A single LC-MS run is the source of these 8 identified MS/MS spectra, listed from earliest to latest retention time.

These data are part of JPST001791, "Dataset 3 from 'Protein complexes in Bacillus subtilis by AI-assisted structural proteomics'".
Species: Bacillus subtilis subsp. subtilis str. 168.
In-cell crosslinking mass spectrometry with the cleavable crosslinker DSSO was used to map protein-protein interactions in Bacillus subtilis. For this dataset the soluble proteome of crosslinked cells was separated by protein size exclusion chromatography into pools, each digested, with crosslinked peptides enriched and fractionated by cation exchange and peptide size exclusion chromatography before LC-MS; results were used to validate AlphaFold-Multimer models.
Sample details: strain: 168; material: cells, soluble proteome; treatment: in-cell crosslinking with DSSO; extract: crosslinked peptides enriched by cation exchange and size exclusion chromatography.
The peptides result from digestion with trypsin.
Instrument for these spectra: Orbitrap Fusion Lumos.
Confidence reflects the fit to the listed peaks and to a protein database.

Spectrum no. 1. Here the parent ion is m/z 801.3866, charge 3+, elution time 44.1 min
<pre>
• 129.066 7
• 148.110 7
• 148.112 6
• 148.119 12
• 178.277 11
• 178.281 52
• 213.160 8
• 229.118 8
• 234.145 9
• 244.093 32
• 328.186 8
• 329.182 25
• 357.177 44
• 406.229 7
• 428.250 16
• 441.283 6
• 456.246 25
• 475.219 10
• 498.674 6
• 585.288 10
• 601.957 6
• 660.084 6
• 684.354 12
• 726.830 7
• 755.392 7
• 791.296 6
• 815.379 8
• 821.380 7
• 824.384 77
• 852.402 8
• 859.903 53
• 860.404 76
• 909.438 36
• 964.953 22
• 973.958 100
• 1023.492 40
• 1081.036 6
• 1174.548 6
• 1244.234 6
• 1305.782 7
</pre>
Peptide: GADLVEVAPVYDHSEQTANTASK, 90%
Bond coverage: 9 of 22; Species: Bacillus subtilis
Peak annotations: 129.066 is b2; 213.160 is LV internal; 229.118 is DL internal; 234.145 is y2; 244.093 is b3; 328.186 is DLV internal; 329.182 is a4; 357.177 is b4; 406.229 is y4; 428.250 is a5; 456.246 is b5; 475.219 is PVYD internal; 585.288 is b6; 684.354 is b7; 755.392 is b8; 815.379 is y15-H2O^2; 824.384 is y15^2; 859.903 is y16^2; 860.404 is y16^2 isotope; 909.438 is y17^2; 964.953 is y18-H2O^2; 973.958 is y18^2; 1023.492 is y19^2

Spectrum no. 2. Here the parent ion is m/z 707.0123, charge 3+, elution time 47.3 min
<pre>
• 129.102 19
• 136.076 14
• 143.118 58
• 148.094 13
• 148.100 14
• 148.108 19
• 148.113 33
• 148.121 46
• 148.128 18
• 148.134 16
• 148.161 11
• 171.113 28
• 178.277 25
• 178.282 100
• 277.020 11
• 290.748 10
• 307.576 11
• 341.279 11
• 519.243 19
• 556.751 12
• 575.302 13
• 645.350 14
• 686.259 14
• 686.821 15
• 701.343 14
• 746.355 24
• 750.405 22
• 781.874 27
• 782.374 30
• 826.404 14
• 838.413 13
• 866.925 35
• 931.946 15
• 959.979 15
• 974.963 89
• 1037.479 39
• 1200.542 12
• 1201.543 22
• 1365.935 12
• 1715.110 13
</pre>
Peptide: AVSEGLAYKYPDYDEGITK, 90%
Bond coverage: 7 of 18; Species: Bacillus subtilis
Peak annotations: 129.102 is y1-H2O; 136.076 is imm Y; 143.118 is a2; 171.113 is b2; 519.243 is y9^2; 701.343 is prec-NH3^3; 746.355 is y12^2; 781.874 is y13^2; 782.374 is y13^2 isotope; 838.413 is y14^2; 866.925 is y15^2; 974.963 is y17^2; 1037.479 is y9; 1200.542 is y10

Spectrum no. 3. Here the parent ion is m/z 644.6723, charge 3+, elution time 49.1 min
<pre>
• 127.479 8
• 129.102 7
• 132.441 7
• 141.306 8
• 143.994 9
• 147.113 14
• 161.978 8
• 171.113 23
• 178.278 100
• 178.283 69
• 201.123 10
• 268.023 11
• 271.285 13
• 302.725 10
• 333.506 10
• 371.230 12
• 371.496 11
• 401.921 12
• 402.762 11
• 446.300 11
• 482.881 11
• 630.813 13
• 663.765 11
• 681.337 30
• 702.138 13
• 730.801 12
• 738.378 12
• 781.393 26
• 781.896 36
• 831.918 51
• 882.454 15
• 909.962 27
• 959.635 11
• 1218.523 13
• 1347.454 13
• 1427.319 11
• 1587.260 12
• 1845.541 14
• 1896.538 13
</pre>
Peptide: IGVTSLTFSNVHGC[+71.0371]GLQK, 90%
Species: Bacillus subtilis
Peak annotations: 129.102 is y1-H2O; 147.113 is y1; 171.113 is b2; 371.230 is b4; 630.813 is y11^2; 681.337 is y12^2; 781.393 is y14^2; 781.896 is y14^2 isotope; 831.918 is y15^2; 909.962 is y17^2

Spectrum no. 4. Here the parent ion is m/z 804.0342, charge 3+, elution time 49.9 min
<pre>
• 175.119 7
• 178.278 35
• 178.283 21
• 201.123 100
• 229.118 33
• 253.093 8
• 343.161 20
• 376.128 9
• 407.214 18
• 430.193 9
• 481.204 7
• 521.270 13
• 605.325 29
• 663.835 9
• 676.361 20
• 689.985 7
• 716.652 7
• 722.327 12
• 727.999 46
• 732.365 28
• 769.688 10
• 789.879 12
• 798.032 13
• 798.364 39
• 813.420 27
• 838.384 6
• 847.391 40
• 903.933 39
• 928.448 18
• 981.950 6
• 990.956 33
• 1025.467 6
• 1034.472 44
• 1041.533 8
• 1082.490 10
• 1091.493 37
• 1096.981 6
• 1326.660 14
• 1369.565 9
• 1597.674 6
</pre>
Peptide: DINSC[+71.0371]IDDHGEVLDHASETLR, 90%
Species: Bacillus subtilis
Peak annotations: 175.119 is y1; 201.123 is a2; 229.118 is b2; 253.093 is DH internal; 343.161 is b3; 376.128 is NSC[+71.0371] internal; 407.214 is y7^2; 430.193 is b4; 481.204 is IDDH internal; 521.270 is y9^2; 605.325 is y5; 663.835 is y12^2; 676.361 is y6; 689.985 is y18^3; 727.999 is y19^3; 732.365 is y13^2; 789.879 is y14^2; 798.032 is prec-H2O^3; 798.364 is prec-NH3^3; 813.420 is y7; 838.384 is y15-H2O^2; 847.391 is y15^2; 903.933 is y16^2; 928.448 is y8; 981.950 is y17-H2O^2; 990.956 is y17^2; 1025.467 is y18-H2O^2; 1034.472 is y18^2; 1041.533 is y9; 1082.490 is y19-H2O^2; 1091.493 is y19^2; 1326.660 is y12; 1369.565 is b12; 1597.674 is b14

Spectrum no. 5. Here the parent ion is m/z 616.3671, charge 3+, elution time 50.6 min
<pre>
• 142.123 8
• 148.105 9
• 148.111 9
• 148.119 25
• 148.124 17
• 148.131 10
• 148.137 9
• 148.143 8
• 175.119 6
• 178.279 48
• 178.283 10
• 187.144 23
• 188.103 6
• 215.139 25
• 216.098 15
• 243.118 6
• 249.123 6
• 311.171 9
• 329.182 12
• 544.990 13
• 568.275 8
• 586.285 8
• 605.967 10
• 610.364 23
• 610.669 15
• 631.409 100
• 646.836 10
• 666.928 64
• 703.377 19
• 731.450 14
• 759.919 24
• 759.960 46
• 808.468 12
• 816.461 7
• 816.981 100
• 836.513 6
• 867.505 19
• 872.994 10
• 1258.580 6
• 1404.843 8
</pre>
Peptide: LTNGEAPIVVAPVAAIRR, 90%
Bond coverage: 7 of 17; Species: Bacillus subtilis
Peak annotations: 175.119 is y1; 187.144 is a2; 188.103 is TN-CO internal; 215.139 is b2; 216.098 is TN internal; 311.171 is b3-H2O; 329.182 is b3; 544.990 is y16^3; 568.275 is b6-H2O; 586.285 is b6; 610.364 is prec-H2O^3; 631.409 is y12^2; 666.928 is y13^2; 731.450 is y14^2; 759.960 is y15^2; 808.468 is y16-NH3^2; 816.981 is y16^2; 836.513 is y8-NH3; 867.505 is y17^2

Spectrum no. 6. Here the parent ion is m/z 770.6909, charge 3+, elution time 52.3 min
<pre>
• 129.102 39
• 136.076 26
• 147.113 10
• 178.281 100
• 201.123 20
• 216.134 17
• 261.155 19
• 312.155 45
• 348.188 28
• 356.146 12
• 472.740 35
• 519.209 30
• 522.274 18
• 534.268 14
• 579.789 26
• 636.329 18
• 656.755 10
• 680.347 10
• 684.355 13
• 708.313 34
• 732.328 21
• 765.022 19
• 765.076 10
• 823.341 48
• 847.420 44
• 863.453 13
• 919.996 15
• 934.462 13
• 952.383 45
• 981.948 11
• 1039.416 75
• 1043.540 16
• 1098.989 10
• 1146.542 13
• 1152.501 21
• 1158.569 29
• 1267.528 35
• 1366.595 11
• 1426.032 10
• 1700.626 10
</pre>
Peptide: ISKPEEYPVDLSEDC[+71.0371]WSNK, 90%
Species: Bacillus subtilis
Peak annotations: 129.102 is y1-H2O; 136.076 is imm Y; 147.113 is y1; 201.123 is b2; 216.134 is SK internal; 261.155 is y2; 312.155 is PVD internal; 348.188 is y3; 356.146 is PEE internal; 472.740 is b8^2; 519.209 is PEEY internal; 522.274 is b9^2; 534.268 is y4; 579.789 is b10^2; 636.329 is b11^2; 684.355 is b6; 708.313 is y5; 732.328 is y12^2; 765.022 is prec-NH3^3; 823.341 is y6; 847.420 is b7; 952.383 is y7; 981.948 is b16^2; 1039.416 is y8; 1043.540 is b9; 1098.989 is y18^2; 1152.501 is y9; 1158.569 is b10; 1267.528 is y10; 1366.595 is y11

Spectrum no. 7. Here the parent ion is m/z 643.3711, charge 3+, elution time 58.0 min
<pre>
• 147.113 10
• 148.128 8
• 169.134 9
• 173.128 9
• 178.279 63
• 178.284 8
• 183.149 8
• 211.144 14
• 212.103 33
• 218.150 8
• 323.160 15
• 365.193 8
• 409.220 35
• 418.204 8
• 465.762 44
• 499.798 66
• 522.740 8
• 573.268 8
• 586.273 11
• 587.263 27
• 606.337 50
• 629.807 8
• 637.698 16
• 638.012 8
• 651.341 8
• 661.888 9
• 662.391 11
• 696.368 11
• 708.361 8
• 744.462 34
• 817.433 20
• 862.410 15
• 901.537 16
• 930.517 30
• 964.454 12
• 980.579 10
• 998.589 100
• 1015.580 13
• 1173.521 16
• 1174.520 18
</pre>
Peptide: VHQLQPNLPTVQLLEAK, 90%
Bond coverage: 7 of 16; Species: Bacillus subtilis
Peak annotations: 147.113 is y1; 183.149 is LP-CO internal; 211.144 is LP internal; 212.103 is PN internal; 218.150 is y2; 365.193 is b3; 409.220 is b7^2; 465.762 is b8^2; 499.798 is y9^2; 606.337 is b5; 637.698 is prec-NH3^3; 661.888 is y12^2; 662.391 is y12^2 isotope; 817.433 is b7; 901.537 is y8; 930.517 is b8; 980.579 is y9-H2O; 998.589 is y9

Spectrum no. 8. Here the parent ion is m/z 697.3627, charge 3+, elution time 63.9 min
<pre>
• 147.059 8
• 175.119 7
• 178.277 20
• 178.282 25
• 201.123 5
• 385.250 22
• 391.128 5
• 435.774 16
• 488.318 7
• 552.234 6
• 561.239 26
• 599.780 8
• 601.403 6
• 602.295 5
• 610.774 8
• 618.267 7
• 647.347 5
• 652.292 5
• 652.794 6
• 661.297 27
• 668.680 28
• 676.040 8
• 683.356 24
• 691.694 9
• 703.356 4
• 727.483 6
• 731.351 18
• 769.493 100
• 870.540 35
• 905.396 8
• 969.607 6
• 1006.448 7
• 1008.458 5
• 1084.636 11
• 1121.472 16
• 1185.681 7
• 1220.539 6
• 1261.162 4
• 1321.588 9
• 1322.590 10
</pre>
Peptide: QRMDSLC[+71.0371]TDVTPAIILSR, 90%
Species: Bacillus subtilis
Peak annotations: 175.119 is y1; 201.123 is SL internal; 385.250 is y7^2; 391.128 is C[+71.0371]TD internal; 435.774 is y8^2; 488.318 is y4; 552.234 is b9-H2O^2; 561.239 is b9^2; 601.403 is y5; 610.774 is b10^2; 618.267 is b5; 652.292 is b11-H2O^2; 652.794 is b11-H2O^2 isotope; 661.297 is b11^2; 691.694 is prec-NH3^3; 703.356 is a6; 731.351 is b6; 769.493 is y7; 870.540 is y8; 905.396 is b7; 969.607 is y9; 1006.448 is b8; 1084.636 is y10; 1121.472 is b9; 1185.681 is y11; 1220.539 is b10; 1321.588 is b11; 1322.590 is b11 isotope